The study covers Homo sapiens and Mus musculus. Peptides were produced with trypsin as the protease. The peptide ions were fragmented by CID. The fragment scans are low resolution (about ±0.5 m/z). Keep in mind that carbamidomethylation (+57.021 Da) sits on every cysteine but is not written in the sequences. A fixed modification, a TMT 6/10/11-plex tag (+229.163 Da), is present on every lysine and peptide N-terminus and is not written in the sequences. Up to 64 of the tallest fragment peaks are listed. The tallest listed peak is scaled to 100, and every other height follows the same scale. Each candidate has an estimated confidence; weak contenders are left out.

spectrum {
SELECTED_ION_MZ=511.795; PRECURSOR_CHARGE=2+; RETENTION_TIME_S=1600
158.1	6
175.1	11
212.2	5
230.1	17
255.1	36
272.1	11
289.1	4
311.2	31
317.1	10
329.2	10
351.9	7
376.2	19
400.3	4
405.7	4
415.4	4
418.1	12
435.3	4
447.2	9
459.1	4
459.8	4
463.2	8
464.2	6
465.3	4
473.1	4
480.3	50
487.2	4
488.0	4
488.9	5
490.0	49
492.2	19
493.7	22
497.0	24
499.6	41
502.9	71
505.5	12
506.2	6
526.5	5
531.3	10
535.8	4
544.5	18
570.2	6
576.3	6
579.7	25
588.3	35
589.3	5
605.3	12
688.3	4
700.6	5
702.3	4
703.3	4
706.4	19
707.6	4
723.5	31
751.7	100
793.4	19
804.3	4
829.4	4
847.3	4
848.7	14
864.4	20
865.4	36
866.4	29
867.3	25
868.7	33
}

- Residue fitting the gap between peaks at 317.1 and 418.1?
  The two peaks differ by 101.0; this matches threonine (T), residue mass 101.0.

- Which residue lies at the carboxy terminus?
  R (arginine).

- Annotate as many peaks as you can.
  175.1 = y1 +R | 272.1 = y2 +P | 435.3 = y3 +Y | 492.2 = y4 +G | 605.3 = y5 +I | 706.4 = y6 +T | 317.1 = b1 +S | 418.1 = b2 +T | 531.3 = b3 +I | 588.3 = b4 +G | 158.1 = y1-NH3 | 688.3 = y6-H2O | 400.3 = b2-H2O | 570.2 = b4-H2O | 289.1 = a1 | 502.9 = prec-H2O^2+ | 589.3 = b4 M+1

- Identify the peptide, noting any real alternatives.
  STIGYPR
Probability correct: 0.99
Alternative assignments: -

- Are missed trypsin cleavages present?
  No missed cleavages.

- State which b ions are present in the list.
  b1, b2, b3 and b4.